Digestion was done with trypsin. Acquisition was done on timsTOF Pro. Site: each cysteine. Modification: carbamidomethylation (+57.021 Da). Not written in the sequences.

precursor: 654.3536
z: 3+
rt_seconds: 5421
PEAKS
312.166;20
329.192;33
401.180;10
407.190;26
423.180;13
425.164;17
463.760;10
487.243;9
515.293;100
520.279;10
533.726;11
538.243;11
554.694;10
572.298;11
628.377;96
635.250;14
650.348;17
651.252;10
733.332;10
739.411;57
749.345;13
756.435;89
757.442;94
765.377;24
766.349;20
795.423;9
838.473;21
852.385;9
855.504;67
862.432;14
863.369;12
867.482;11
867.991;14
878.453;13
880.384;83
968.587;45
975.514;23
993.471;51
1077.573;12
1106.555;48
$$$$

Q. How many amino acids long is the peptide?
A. Peptide length = 18 residues.

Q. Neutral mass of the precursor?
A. First m/z − 1.00728, then × 3: 1960.039 Da.

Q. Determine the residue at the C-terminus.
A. R (arginine).

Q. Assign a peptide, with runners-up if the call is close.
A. MPPPDDLNLLVQLSVPGR
Assignment confidence: firm, 99%
Competing matches: nothing close

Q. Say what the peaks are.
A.
- y3+, 329.192
- y5+, 515.293
- y6+, 628.377
- y7+, 756.435
- y8+, 855.504
- y9+, 968.587
- b7+, 766.349
- b8+, 880.384
- b9+, 993.471
- b10+, 1106.555
- y3-NH3+, 312.166
- y7-NH3+, 739.411
- y8-NH3+, 838.473
- b6-H2O+, 635.250
- a8+, 852.385
- internal PPPD, 407.190
- internal PPDD, 425.164

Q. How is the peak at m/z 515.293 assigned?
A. m/z 515.293 is labelled y5+, which refers to the last 5 residues (SVPGR), charge 1+.

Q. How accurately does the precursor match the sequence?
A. Theoretical m/z 654.3557; mass error -3.2 ppm.